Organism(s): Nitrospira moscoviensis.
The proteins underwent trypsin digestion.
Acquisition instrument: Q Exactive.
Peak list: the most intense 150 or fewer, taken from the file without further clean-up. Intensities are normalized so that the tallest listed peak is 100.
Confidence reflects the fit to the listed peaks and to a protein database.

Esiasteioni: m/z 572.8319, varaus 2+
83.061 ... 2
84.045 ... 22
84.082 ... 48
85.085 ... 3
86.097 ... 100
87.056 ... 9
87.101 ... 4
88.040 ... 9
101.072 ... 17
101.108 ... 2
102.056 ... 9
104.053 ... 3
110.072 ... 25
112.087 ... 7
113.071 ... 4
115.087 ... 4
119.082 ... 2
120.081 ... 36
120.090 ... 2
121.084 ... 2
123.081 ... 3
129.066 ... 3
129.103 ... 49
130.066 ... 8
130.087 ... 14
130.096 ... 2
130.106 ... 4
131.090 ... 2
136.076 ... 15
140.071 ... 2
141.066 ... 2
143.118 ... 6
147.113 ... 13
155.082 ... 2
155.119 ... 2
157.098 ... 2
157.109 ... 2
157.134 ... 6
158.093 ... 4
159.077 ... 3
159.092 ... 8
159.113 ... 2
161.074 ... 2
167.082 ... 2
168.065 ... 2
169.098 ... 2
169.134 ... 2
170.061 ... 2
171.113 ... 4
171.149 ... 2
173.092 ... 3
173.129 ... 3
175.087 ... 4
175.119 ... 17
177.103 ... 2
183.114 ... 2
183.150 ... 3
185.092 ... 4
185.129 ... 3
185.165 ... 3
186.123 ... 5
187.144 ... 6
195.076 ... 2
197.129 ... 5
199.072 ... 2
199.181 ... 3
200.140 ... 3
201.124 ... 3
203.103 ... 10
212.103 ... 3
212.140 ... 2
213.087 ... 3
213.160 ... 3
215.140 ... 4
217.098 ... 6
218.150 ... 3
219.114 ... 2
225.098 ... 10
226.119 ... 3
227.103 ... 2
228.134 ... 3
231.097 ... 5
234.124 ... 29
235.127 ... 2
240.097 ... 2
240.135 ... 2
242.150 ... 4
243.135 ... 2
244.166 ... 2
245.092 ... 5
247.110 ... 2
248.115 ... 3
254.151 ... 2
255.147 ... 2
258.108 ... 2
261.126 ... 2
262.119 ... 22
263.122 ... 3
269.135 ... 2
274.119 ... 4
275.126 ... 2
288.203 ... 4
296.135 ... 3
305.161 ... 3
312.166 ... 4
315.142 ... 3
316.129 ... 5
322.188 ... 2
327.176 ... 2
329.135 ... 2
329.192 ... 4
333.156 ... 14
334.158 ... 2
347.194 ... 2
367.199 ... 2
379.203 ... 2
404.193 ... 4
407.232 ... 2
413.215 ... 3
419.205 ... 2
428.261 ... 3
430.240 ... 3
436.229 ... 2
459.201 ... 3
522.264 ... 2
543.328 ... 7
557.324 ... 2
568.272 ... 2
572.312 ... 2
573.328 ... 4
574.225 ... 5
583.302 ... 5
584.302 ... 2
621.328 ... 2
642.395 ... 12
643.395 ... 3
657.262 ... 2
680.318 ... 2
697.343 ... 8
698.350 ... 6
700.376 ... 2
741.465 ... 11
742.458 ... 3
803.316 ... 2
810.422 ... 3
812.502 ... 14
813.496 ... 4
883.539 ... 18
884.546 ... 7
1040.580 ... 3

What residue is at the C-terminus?
That is arginine (R).

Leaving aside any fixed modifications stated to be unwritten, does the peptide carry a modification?
Nope.

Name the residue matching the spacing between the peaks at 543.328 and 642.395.
The residue mass of valine (V) is 99.068, which matches the gap of 99.067.

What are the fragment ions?
175.12 y(1) +R | 329.19 y(3) +GP | 430.24 y(4) +T | 543.33 y(5) +L | 642.40 y(6) +V | 741.47 y(7) +V | 812.50 y(8) +A | 883.54 y(9) +A | 262.12 b(2) +NF | 333.16 b(3) +A | 404.19 b(4) +A | 157.11 y(1)-H2O | 158.09 y(1)-NH3 | 255.15 y(2)-NH3 | 312.17 y(3)-NH3 | 413.22 y(4)-NH3 | 245.09 b(2)-NH3 | 315.14 b(3)-H2O | 316.13 b(3)-NH3 | 87.06 a(1) | 234.12 a(2) | 305.16 a(3) | 141.07 int TG-H2O | 143.12 int AV-CO | 155.08 int GP | 159.08 int TG | 171.11 int AV | 185.17 int VL-CO | 187.14 int LT-CO | 197.13 int LT-H2O | 213.16 int VL | 215.14 int LT | 219.11 int FA | 242.15 int AAV | 86.10 Imm-L/I | 112.09 Imm-R-NH3 | 120.08 Imm-F | 87.10 Imm-L/I isotope | 121.08 Imm-F isotope | 235.13 a(2) isotope | 263.12 b(2) isotope | 334.16 b(3) isotope | 643.40 y(6) isotope | 884.55 y(9) isotope

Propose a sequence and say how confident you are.
NFAAVVLTGPR (prob. 0.99)
Another precursor seems to contribute: HSAYDTQTLNFNFR (3+), giving 225.10 b(2) | 296.14 b(3) | 322.19 y(2) | 436.23 y(3) | 459.20 b(4) | 574.23 b(5) | 583.30 y(4) | 697.34 y(5) | 810.42 y(6)